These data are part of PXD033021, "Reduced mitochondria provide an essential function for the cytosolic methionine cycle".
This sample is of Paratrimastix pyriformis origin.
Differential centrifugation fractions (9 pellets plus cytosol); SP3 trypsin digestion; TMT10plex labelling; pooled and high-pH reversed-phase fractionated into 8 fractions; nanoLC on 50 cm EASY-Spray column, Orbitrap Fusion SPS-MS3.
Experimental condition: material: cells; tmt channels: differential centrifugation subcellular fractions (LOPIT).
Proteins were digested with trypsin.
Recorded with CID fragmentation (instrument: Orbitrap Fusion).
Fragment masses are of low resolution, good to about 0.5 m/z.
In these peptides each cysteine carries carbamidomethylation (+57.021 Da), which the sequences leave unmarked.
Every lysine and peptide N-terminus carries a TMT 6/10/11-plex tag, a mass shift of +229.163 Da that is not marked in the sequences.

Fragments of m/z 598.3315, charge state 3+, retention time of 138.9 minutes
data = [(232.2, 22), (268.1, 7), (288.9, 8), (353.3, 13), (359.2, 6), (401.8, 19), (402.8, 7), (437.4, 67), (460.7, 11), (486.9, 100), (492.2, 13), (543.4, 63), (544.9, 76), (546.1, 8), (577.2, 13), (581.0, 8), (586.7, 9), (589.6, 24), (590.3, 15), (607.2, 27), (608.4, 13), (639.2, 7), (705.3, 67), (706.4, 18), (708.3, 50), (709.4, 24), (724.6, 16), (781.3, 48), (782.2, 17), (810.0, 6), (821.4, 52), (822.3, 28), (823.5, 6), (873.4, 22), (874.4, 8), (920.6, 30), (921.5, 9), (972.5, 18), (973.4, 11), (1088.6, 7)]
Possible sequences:
* EFAQPAVITDFLGR (confidence 0.99)
Modified residues: only the fixed ones; Monoisotopic mass: 1791.9722 Da; Precursor mass error: +0.2 ppm; Bond coverage: 11 of 13; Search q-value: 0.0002; Source protein: DNA double-strand break repair Rad50 ATPase (PAPYR_7345, A0ABQ8UIM0); Location: 2094-2107; Species: Paratrimastix pyriformis; Precursor neutral mass: 1791.973 Da; Residues the ladder does not order: F2-A3, F11-L12
Fragment matches:
y2: 232.2
b4++: 353.3
b1: 359.2
b5++: 401.8
b6++: 437.4
y8++: 460.7
b7++: 486.9
y4: 492.2
b8++: 543.4
y10++: 544.9
b3: 577.2
y5: 607.2
b4: 705.3
b4 M+1: 706.4
y6: 708.3
y6 M+1: 709.4
b12++: 781.3
b13++: 810.0
y7: 821.4
y7 M+1: 822.3
b6: 873.4
b6 M+1: 874.4
y8: 920.6
y8 M+1: 921.5
b7: 972.5
b7 M+1: 973.4
y10: 1088.6